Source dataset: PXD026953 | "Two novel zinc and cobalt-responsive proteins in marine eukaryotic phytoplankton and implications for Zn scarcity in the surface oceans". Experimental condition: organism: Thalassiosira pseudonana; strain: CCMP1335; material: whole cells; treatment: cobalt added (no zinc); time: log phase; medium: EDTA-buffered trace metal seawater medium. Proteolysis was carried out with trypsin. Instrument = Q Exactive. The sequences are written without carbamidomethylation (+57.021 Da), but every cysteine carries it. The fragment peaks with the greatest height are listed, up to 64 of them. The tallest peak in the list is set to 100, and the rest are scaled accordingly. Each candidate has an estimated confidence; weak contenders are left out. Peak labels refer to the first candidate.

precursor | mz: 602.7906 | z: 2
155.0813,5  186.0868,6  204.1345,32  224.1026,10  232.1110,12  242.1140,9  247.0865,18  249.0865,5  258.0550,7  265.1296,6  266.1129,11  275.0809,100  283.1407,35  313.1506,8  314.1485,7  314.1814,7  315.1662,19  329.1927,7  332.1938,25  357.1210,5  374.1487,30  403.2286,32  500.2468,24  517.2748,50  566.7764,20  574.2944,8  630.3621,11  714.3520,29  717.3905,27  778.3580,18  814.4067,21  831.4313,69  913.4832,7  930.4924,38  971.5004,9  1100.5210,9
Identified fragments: [(186.0868, "internal-NA"), (204.1345, "y2"), (247.0865, "a2"), (258.0550, "b2-NH3"), (275.0809, "b2"), (314.1485, "internal-NAQ"), (314.1814, "y3-H2O"), (315.1662, "y3-NH3"), (332.1938, "y3"), (357.1210, "b3-NH3"), (374.1487, "b3"), (403.2286, "y4"), (500.2468, "y5-NH3"), (517.2748, "y5"), (630.3621, "y6"), (717.3905, "y7"), (814.4067, "y8-NH3"), (831.4313, "y8"), (913.4832, "y9-NH3"), (930.4924, "y9")]
Candidate peptides:
* NCVNSLNAQGK [99%]
Theoretical neutral mass: 1203.5666 Da
Intensity explained: 73%
Bonds covered: 8 of 10
Protein: ATP synthase subunit gamma, mitochondrial (THAPSDRAFT_5026, B8C1R6)
Residues: 96-106
Neutral mass: 1203.567 Da
Stretches of unproven order: N1-C2, G10-K11